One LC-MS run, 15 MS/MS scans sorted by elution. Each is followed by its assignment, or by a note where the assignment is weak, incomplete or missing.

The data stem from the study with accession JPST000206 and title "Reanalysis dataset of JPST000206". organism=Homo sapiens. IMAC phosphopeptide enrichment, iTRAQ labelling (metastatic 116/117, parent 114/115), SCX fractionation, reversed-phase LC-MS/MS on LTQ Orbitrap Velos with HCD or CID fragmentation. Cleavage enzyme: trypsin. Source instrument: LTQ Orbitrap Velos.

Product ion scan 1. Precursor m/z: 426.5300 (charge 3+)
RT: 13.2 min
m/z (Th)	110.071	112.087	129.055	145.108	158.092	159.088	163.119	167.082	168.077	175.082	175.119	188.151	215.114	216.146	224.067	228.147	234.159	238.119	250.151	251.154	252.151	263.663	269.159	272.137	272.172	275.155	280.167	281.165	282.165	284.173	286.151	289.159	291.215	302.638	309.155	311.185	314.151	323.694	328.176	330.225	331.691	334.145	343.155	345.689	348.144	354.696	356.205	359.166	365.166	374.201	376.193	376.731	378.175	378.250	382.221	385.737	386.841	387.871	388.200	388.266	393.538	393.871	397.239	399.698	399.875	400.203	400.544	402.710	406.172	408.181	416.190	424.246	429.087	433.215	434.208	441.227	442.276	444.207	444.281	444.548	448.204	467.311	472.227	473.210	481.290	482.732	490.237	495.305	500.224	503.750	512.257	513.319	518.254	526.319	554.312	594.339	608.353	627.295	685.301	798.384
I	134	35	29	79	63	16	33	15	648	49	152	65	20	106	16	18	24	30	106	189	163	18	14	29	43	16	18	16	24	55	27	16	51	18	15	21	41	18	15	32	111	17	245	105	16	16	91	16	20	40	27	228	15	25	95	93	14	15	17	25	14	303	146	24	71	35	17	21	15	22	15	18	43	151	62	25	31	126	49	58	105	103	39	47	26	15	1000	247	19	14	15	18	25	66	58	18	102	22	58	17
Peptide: no reliable match

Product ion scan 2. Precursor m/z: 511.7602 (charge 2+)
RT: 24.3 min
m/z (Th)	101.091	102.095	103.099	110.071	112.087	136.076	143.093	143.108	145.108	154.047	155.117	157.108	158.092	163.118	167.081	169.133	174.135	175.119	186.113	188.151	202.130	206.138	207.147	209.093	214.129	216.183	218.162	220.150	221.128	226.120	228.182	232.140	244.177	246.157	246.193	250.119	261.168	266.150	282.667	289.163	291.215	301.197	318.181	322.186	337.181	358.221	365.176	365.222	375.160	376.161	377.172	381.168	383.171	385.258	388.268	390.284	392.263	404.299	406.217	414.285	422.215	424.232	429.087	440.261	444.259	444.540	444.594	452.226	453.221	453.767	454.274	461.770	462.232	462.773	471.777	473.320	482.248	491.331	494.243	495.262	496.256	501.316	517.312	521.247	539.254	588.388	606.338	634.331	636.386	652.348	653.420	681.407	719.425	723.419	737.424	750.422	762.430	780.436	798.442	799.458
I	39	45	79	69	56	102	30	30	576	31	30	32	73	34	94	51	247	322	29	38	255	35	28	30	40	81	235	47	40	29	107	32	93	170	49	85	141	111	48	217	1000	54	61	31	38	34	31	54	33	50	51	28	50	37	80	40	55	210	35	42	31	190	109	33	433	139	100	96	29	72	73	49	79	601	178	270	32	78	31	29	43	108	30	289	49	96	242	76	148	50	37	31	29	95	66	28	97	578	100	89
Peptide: (ac)-M(ox)GGIM(ox)APK(itraq4)
How sure: doubtful, 30%
Runners-up: none in contention
Peak labels:
tag ion	145.108
y1	291.215
y2	388.268
y4	606.338
y5	719.425

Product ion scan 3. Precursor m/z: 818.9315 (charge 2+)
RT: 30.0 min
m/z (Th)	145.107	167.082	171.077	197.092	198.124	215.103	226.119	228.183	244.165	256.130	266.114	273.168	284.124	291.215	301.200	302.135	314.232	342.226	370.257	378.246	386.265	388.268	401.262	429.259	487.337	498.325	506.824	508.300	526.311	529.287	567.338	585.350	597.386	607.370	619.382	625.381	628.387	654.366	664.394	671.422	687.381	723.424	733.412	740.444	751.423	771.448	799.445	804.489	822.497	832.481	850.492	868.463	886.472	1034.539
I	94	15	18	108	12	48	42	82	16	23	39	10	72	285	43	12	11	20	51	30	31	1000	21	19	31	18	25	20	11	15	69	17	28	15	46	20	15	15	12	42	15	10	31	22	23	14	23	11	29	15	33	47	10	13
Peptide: (ac)-ATSPQK(itraq4)S(ph)PSVPK(itraq4)
How sure: confident, 98%
Runners-up: none in contention
Explained intensity: 69% | Cleavages seen: 7 of 11 | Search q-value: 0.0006 | Source protein: Alpha-parvin (PARVA, Q9NVD7) | Order not shown by the fragments: A1-T2, P4-K6, P8-S9
Peak labels:
b2-H2O	197.092
int PQ-CO	198.124
b2	215.103
int PQ	226.119
b3-H2O	284.124
y1	291.215
b3	302.135
y2-H2O	370.257
y2	388.268
int QK(itraq4)	401.262
y3	487.337
y7-H3PO4++	506.824
int SPQK(itraq4)	585.350
y9-H3PO4++	619.382
y5	671.422
y6-H3PO4	740.444
a6	771.448
b6	799.445
b7-H3PO4	868.463

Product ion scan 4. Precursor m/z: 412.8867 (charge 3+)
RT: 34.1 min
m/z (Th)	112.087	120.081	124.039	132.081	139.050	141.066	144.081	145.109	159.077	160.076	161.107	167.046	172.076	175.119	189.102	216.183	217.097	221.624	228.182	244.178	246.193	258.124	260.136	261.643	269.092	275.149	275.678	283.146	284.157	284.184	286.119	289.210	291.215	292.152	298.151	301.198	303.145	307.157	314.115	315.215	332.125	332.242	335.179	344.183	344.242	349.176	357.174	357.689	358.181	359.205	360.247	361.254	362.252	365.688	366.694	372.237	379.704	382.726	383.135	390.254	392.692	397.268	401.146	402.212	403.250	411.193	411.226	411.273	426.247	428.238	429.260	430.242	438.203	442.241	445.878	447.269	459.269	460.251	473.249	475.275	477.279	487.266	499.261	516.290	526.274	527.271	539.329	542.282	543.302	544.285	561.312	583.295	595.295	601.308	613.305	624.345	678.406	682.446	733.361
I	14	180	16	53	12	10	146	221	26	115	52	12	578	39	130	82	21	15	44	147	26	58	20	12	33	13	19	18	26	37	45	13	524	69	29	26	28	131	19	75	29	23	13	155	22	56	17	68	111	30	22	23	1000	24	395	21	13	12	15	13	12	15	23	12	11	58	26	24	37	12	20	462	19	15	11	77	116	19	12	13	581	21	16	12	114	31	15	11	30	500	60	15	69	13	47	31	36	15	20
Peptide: not identified

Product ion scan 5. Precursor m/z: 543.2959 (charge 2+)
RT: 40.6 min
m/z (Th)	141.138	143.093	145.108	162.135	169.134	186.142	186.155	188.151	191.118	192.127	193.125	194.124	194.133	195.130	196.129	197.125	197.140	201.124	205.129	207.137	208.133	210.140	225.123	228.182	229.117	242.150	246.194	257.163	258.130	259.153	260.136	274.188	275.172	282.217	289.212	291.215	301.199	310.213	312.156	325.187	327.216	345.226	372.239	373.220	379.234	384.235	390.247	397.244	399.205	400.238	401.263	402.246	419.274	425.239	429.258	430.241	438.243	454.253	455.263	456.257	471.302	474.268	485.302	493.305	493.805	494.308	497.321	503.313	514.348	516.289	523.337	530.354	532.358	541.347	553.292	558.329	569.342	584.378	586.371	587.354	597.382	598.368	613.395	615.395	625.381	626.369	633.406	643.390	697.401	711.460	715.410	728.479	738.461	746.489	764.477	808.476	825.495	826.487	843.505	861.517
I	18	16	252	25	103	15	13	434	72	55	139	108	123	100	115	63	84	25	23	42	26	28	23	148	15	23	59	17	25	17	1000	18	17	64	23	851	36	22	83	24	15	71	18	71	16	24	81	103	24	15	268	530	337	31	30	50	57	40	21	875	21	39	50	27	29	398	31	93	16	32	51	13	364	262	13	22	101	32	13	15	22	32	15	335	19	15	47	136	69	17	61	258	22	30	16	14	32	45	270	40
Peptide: no reliable match

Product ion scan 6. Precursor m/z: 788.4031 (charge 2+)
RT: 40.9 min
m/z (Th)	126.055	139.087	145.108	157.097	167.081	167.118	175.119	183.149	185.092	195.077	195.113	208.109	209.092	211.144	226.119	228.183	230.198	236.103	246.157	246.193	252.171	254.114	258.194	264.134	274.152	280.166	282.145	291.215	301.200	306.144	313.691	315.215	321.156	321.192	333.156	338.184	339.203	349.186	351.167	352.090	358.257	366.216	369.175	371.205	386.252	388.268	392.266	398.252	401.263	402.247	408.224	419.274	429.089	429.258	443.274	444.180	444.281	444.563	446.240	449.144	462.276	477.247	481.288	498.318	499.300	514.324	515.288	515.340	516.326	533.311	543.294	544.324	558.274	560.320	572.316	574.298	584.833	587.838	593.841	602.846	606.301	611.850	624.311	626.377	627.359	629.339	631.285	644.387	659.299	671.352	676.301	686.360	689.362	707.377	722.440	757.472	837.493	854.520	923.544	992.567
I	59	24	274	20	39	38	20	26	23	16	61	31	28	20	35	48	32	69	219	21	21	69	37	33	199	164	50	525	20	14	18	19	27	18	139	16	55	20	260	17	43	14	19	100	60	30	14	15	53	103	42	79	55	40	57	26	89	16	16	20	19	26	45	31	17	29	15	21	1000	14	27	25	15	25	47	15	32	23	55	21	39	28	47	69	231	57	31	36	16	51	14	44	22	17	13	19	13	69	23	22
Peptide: (itraq4)-EPPSS(ph)PLQPQK(itraq4)
How sure: fairly confident, 95%
Runners-up: none in contention
Explained intensity: 59% | Cleavages seen: 8 of 10 | Source protein: La-related protein 4B (LARP4B, Q92615) | Order not shown by the fragments: P3-S5
Peak labels:
tag ion	145.108
int PS-CO	157.097
int PS-H2O	167.081
int PP-CO	167.118
int PL-CO	183.149
int PS	185.092
int PP	195.113
int PL	211.144
int QP	226.119
a1	246.157
int PPS-H2O	264.134
b1	274.152
int PPS	282.145
y1	291.215
int PLQ	339.203
int PSS(ph)	352.090
b2	371.205
y2-H2O	401.263
y2-NH3	402.247
y2	419.274
int PPSS(ph)	449.144
y7-H3PO4++	462.276
y3-H2O	498.318
y3-NH3	499.300
y3	516.326
y10-H3PO4++	602.846
b5-H3PO4	624.311
y4-H2O	626.377
y4-NH3	627.359
y4	644.387
y5	757.472
y6-NH3	837.493
y6	854.520
y7-H3PO4	923.544

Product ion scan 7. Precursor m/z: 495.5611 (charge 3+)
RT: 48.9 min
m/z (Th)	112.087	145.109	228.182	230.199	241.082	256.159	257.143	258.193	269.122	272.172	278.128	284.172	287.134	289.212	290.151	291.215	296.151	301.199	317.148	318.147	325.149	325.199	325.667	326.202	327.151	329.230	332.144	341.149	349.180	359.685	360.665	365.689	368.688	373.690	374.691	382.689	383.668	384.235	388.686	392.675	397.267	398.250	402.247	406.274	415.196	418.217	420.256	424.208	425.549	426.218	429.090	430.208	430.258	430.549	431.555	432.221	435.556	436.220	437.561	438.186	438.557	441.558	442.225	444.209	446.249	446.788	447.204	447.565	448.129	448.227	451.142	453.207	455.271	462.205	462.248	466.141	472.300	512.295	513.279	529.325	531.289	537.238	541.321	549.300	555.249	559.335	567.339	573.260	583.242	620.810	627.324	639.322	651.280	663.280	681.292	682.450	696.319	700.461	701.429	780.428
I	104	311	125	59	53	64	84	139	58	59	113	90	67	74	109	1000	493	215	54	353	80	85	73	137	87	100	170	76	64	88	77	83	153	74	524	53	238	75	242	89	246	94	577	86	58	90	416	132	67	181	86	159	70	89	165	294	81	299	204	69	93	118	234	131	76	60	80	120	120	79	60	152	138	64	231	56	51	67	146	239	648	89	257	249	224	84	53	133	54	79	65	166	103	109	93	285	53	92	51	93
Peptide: no peptide assigned

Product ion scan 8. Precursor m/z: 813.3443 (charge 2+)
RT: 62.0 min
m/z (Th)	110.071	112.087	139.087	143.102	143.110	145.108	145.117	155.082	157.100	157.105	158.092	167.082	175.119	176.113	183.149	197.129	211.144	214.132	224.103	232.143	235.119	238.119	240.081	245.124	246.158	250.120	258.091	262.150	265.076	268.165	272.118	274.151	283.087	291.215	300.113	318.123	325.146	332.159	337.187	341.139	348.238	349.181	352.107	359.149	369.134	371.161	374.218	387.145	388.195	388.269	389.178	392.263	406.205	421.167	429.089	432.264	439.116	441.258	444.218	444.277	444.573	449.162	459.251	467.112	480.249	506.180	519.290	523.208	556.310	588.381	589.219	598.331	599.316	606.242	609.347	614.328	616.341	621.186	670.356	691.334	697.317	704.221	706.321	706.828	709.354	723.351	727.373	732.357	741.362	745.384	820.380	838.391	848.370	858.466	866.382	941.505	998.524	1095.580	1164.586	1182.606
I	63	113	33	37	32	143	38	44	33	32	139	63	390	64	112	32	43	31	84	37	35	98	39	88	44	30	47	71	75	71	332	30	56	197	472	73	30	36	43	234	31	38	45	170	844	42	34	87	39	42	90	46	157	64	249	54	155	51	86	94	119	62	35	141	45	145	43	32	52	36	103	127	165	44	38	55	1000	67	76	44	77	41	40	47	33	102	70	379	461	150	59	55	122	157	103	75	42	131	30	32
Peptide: not identified

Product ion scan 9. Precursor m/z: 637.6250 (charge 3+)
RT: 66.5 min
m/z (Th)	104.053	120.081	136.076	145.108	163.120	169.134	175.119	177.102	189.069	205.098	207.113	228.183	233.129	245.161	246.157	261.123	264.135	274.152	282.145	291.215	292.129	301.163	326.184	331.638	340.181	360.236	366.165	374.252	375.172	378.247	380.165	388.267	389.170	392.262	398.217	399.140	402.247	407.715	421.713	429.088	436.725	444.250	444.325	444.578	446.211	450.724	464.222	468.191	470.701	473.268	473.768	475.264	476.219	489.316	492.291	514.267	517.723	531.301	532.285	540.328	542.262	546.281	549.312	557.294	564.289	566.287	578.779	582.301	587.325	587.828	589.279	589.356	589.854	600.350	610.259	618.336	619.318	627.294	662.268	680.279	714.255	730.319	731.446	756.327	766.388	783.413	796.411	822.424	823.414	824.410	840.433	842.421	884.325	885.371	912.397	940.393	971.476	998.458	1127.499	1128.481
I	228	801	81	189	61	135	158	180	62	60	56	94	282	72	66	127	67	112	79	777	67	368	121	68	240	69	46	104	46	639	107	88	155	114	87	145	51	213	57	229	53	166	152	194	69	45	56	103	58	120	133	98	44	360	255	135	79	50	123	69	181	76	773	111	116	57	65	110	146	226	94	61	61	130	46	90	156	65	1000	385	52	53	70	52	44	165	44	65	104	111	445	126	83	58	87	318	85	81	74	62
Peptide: (itraq4)-SS(ph)PPSPYMGFSGNSK(itraq4)
How sure: leaning, 75%
Runners-up: (itraq4)-S(ph)SPPSPYMGFSGNSK(itraq4) - doubtful, 20%
Source protein: Ubiquitin carboxyl-terminal hydrolase 43 (USP43, Q70EL4)
Peak labels (first sequence):
imm M	104.053
imm F	120.081
imm Y	136.076
tag ion	145.108
int GF-CO	177.102
int MG	189.069
int GF	205.098
int PY-CO	233.129
int PY	261.123
int PPS-H2O	264.135
int PPS	282.145
y1	291.215
int GFS	292.129
b2-H3PO4	301.163
y2-H2O	360.236
y2	378.247
b3-H3PO4	398.217
b2	399.140
y3-NH3	475.264
y3	492.291
y4-H2O	531.301
y4-NH3	532.285
int PPSPY	542.262
y4	549.312
b5-H3PO4	582.301
y5-H2O	618.336
y5-NH3	619.318
b5-H2O	662.268
b5	680.279
y6-NH3	766.388
y6	783.413
y7-H2O	822.424
y7-NH3	823.414
y7	840.433
b7-H3PO4	842.421
a7	912.397
b7	940.393
y8	971.476

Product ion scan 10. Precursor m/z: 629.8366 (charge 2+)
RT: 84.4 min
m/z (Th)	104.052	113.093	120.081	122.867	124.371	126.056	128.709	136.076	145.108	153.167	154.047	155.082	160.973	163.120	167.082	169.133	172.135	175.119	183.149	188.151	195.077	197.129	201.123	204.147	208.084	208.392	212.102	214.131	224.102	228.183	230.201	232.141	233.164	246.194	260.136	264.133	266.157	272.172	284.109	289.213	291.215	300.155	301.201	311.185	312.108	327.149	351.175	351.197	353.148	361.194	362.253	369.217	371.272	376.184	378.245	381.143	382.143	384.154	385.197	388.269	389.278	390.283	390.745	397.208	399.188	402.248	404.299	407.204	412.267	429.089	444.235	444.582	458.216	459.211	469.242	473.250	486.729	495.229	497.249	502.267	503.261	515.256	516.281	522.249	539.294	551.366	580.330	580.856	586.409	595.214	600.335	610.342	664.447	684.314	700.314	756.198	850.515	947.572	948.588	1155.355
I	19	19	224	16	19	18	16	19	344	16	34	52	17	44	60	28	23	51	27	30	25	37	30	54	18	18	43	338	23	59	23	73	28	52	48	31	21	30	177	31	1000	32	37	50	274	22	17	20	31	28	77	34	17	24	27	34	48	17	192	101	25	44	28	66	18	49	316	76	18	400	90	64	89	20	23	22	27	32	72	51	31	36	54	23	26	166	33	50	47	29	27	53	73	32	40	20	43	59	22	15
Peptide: (itraq4)-S(ph)PLEVFAK(itraq4)
How sure: tentative, 40%
Runners-up: none in contention
Peak labels:
imm F	120.081
tag ion	145.108
a1	284.109
y1	291.215
b2-H3PO4	311.185
b1	312.108
y2	362.253
y5++	369.217
int EVF	376.184
b3	522.249
parent-H3PO4++	580.856
y6	850.515
y7	947.572

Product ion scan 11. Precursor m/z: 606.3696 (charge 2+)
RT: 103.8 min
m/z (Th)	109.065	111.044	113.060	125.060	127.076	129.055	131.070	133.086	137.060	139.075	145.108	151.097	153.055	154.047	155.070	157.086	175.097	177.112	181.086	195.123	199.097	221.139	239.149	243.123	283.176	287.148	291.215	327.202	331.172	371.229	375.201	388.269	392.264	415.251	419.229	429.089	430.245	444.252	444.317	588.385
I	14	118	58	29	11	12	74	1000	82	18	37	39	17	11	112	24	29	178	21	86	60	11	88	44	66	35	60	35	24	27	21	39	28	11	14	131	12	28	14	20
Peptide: no reliable match

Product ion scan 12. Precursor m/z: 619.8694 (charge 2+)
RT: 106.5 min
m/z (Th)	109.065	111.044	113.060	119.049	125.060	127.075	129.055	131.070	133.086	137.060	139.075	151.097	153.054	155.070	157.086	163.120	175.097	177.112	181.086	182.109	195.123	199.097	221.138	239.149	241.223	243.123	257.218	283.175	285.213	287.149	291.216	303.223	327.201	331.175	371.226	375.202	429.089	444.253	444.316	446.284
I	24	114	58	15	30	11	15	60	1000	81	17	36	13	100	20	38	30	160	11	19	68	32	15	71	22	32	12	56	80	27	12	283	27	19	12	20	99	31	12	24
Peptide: no reliable match

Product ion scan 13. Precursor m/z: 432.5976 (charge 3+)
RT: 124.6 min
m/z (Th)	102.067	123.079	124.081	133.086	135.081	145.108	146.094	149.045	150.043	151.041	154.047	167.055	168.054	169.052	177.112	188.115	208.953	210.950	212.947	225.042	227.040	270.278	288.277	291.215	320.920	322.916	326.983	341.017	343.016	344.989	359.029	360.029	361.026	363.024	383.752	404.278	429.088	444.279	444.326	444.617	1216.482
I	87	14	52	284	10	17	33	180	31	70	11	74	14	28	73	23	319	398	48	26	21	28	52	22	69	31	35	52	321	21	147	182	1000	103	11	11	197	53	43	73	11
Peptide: not identified

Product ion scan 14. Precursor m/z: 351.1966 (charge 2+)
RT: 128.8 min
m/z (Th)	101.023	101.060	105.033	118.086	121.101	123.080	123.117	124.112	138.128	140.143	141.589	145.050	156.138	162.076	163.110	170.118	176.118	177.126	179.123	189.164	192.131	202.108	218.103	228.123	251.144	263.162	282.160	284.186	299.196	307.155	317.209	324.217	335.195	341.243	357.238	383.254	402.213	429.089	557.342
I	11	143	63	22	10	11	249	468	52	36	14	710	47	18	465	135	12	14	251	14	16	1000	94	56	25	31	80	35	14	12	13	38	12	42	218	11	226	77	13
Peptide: unassigned

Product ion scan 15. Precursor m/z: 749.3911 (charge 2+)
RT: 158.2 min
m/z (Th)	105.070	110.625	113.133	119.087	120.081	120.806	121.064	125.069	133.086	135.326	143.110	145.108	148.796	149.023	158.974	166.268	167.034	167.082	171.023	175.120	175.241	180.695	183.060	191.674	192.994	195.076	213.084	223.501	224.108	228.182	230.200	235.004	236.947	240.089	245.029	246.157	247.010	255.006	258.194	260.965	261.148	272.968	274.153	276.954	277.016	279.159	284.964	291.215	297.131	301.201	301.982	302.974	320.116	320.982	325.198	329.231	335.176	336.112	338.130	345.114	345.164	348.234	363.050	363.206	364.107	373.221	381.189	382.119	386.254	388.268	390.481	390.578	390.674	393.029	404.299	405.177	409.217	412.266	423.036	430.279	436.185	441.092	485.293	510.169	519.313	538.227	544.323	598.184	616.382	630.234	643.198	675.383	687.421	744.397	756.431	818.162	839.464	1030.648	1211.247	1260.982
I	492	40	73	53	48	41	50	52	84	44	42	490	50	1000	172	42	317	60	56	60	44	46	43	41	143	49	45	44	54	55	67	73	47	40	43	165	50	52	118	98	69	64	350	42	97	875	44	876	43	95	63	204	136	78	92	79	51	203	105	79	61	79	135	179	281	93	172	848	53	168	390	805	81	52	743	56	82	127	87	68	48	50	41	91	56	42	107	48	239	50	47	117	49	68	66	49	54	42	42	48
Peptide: no peptide assigned